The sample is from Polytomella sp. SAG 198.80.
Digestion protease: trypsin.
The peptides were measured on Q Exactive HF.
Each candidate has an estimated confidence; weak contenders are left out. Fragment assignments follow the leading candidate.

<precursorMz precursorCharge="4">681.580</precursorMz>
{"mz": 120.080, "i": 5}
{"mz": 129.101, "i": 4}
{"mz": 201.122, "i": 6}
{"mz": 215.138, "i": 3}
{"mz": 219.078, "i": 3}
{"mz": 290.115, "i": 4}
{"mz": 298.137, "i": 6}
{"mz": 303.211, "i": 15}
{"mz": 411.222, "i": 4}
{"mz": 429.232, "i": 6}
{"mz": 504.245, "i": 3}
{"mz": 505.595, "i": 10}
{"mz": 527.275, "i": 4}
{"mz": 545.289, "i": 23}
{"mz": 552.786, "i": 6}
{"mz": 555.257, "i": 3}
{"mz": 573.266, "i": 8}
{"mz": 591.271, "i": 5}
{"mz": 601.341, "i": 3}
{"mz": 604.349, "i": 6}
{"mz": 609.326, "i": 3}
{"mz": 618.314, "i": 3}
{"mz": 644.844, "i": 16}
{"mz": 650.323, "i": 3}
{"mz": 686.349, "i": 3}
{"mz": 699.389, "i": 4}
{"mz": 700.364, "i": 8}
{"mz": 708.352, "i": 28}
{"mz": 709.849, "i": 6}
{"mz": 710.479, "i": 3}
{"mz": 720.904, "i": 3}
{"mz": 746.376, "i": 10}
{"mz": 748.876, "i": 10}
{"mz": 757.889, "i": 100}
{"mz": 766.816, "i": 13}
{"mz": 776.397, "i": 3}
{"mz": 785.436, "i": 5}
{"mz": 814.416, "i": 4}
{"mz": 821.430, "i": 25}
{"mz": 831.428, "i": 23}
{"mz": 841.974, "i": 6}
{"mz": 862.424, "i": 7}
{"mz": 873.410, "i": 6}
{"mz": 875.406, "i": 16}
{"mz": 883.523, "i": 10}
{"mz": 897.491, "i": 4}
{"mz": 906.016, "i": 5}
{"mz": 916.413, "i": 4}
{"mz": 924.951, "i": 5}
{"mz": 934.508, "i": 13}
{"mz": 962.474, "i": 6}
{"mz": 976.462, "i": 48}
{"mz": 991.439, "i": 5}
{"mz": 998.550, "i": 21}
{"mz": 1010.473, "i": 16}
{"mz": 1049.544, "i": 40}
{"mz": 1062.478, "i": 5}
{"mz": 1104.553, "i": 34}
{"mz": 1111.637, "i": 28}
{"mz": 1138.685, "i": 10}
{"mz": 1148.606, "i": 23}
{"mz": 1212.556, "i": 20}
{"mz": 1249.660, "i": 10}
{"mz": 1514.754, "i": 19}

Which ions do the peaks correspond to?
y2 +KR (303.211), y5 +EAD (618.314), y6 +Q (746.376), y7 +E (875.406), y8 +T (976.462), y9 +K (1104.553), y9^2 (552.786), y10^2 +L (609.326), y11^2 +A (644.844), y13 +PE (1514.754), y13^2 (757.889), y13^3 (505.595), y14^2 +F (831.428), y18^2 (1010.473), b2 +M(+15.99)A (219.078), b3 +A (290.115), b5 +LT (504.245), b6 +S (591.271), b10 (991.439), b11 +A (1062.478), b18^2 (924.951), y12-H2O^2 (700.364), y13-H2O^2 (748.876), b6-CH4SO (527.275), b6-H2O (573.266), b7-H2O (686.349), internal SL (201.122), internal LT (215.138), internal PEA (298.137), internal PEAL (411.222), imm(F) (120.080)

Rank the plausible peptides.
M(+15.99)AALTSLGDDAFPEALKTEQEADKR, probability 99%

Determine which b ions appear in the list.
b2, b3, b5, b6, b10, b11 and b18.

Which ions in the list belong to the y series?
y2, y5, y6, y7, y8, y9, y10, y11, y13, y14 and y18.